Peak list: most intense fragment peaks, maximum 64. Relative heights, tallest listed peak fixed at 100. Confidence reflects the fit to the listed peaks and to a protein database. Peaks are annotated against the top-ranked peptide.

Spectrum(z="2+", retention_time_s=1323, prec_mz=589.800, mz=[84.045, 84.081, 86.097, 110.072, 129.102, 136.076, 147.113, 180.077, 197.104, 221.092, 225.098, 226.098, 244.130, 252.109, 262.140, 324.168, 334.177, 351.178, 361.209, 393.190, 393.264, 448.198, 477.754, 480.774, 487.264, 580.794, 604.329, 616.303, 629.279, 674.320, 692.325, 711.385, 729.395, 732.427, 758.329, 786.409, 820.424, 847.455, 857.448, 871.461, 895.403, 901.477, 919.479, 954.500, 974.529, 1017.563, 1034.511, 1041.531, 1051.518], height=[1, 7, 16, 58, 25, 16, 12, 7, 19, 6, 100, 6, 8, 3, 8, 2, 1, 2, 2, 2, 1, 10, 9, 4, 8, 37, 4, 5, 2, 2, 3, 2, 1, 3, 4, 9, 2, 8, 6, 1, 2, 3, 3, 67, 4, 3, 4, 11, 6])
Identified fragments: Imm-E-H2O = 84.045, Imm-L/I = 86.097, Imm-H = 110.072, a2 = 197.104, b2 = 225.098, y2 = 244.130, b4 = 393.190, y9^2+ = 477.754, y4 = 487.264, precursor-H2O^2+ = 580.794, y5 = 616.303, b7-H2O = 674.320, b7 = 692.325, y6-H2O = 711.385, y6 = 729.395, y7 = 786.409, y8 = 857.448, y9 = 954.500, y10 = 1041.531
Sequences that fit:
#1 HSPAGLESRPQ - 0.99
Mods: none
Chemical formula: C49H79N17O17
Calculated monoisotopic mass: 1177.5840 Da
Explained intensity: 69%
Cleavages seen: 8 of 10
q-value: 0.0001
Protein: PC-esterase domain-containing protein 1B (Pced1b, Q8BGX1)
Residues: 423-433
Order taken from the database: S8-R9, P10-Q11

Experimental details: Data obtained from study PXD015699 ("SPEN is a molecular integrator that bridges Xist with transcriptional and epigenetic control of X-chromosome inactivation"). Source organism: Mus musculus. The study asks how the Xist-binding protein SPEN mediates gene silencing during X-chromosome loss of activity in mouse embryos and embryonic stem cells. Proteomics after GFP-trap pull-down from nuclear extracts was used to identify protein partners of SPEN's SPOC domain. The sample: material: nuclear extract; extract: GFP-trap immunoprecipitate. The protein sample was treated with trypsin for digestion. Spectra were recorded on Q Exactive HF-X using HCD fragmentation.